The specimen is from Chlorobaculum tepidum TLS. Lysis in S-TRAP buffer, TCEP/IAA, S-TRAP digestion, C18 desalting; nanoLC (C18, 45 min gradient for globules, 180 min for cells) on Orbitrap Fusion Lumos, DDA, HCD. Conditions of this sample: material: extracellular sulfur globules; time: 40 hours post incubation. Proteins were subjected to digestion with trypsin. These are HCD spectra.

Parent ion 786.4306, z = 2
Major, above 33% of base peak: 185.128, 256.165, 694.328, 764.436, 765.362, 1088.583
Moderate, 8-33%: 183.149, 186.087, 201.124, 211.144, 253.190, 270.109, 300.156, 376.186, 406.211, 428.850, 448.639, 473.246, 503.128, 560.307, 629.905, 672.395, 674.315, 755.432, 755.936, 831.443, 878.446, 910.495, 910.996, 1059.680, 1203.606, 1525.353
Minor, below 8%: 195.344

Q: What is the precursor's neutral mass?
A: A neutral mass of 1570.847 Da follows from (m/z − 1.00728) × 2.

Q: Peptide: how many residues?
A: Length: 15 residues.

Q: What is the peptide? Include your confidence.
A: AIALDPLLAGAYNNR
Estimated probability: 99%
Competing matches: none found

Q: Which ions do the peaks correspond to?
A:
183.149: int(PL-CO)
185.128: b2+
211.144: int(PL)
256.165: b3+
300.156: int(ALD)
694.328: y6+
765.362: y7+
878.446: y8+
1088.583: y10+
1203.606: y11+

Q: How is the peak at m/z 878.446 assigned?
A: The peak at m/z 878.446 is assigned to y8+, which represents the last 8 residues (LAGAYNNR), charge 1+.

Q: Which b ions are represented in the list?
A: b2 and b3.